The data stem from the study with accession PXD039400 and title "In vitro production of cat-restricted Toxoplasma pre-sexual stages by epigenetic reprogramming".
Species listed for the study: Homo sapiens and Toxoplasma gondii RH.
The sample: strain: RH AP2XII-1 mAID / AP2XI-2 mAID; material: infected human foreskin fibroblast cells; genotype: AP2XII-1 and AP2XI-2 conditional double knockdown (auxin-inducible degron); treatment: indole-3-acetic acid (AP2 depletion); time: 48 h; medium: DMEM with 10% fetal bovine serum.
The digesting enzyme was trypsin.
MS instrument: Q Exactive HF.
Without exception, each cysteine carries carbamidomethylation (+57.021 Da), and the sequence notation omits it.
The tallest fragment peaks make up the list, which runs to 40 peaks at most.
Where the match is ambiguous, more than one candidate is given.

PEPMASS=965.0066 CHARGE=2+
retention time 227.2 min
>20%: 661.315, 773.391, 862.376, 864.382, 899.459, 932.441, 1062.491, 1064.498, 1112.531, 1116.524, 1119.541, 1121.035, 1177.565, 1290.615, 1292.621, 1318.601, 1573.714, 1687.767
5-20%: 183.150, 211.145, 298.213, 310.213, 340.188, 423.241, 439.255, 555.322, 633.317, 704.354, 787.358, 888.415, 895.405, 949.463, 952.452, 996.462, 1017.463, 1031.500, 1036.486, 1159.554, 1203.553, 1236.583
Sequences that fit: no peptide assigned